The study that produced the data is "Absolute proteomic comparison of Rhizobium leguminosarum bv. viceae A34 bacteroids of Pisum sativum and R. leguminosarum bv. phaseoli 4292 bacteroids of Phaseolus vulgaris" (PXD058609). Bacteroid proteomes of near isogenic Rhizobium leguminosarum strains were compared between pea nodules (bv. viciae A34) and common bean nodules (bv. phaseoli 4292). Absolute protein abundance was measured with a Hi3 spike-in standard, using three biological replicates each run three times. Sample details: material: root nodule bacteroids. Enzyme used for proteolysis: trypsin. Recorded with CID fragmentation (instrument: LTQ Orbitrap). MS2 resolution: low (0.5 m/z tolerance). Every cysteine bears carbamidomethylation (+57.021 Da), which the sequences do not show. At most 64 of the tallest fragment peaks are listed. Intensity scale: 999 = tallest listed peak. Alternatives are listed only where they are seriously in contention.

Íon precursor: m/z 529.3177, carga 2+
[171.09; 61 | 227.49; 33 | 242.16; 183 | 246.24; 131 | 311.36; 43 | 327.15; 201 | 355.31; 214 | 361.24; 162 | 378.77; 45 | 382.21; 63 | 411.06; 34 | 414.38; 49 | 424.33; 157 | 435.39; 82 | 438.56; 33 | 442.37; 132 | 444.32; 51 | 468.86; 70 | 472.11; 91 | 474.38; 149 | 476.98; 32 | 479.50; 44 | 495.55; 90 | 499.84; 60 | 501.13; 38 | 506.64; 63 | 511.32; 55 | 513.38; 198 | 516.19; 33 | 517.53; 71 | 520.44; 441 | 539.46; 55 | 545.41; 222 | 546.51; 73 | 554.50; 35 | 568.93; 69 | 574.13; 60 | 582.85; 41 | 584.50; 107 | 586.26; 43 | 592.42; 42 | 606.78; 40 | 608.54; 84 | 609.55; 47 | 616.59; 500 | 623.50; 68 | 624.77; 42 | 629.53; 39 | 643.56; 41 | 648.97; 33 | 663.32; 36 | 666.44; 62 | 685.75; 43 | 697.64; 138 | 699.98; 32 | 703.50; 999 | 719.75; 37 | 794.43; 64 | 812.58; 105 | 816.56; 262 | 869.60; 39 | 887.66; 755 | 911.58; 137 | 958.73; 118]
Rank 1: VAALSAAIDVK, probability 99%
Calculated mass: 1056.6179 Da | Explained intensity: 72% | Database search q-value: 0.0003
Annotated peaks: y7+ = 703.50, y9+ = 887.66, y6+ = 616.59, p-H2O++ = 520.44, y8+ = 816.56, y5+ = 545.41, b4+ = 355.31, b6+ = 513.38, b3+ = 242.16, y3+ = 361.24, b5-H2O+ = 424.33, y4+ = 474.38, b8+ = 697.64, b10+ = 911.58, b5+ = 442.37, y2+ = 246.24, y10+ = 958.73, b7+ = 584.50, b9+ = 812.58, y9-H2O++ = 435.39, y5+ iso1 = 546.51, b9-H2O+ = 794.43, y9++ = 444.32, a5+ = 414.38, y9-H2O+ = 869.60